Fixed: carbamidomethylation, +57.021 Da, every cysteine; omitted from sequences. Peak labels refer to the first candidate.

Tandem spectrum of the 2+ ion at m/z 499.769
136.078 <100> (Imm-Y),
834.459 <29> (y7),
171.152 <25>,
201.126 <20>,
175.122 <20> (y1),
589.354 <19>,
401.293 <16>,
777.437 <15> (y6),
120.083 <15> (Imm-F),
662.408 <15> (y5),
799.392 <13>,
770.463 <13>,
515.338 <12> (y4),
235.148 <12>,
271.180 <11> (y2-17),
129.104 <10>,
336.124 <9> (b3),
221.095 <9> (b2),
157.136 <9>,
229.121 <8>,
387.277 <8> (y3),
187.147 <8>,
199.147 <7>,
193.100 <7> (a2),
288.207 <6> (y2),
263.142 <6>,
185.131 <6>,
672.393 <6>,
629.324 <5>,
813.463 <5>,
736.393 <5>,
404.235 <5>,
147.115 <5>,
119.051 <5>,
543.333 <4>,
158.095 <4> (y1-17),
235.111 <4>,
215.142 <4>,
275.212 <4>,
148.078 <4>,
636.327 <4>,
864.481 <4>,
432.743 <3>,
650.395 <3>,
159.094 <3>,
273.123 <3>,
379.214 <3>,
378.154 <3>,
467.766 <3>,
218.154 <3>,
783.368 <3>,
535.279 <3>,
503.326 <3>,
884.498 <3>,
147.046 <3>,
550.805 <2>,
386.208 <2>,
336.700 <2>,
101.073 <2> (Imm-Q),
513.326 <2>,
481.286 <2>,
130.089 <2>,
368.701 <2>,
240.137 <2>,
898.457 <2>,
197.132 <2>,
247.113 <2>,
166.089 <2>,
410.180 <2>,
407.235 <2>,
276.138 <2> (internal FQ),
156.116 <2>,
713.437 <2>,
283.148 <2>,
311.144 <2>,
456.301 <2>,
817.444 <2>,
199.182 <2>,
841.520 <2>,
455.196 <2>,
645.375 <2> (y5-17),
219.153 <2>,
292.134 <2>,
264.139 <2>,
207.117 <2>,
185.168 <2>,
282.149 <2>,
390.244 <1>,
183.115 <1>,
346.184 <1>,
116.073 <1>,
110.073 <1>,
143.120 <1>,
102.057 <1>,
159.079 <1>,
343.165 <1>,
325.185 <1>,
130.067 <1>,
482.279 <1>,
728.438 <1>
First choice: YGDFQVLR at M+1
ID confidence: fairly confident
Not ruled out: YVM(+15.99)PLFGR (doubtful)
Different peptides fit this precursor.
Modified residues: none | Chemical formula: C46H68N12O13 | Monoisotopic mass: 996.5029 Da | Share of listed intensity explained: 43% | Order not fixed by the main ion series: none
Probable co-eluting peptide: DIGGISPLAR (2+), giving b2 at 229.121 | b4 at 343.165 | y4 at 456.301 | y5 at 543.333 | y7 at 713.437 | y8 at 770.463

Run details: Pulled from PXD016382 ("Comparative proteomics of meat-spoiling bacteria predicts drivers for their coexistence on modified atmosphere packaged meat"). Recorded for this sample: material: bacterial cells; medium: meat simulation medium; time: exponential growth phase. Digestion protease: trypsin. The fragmentation method was HCD, and the measurements were made on Q Exactive HF-X.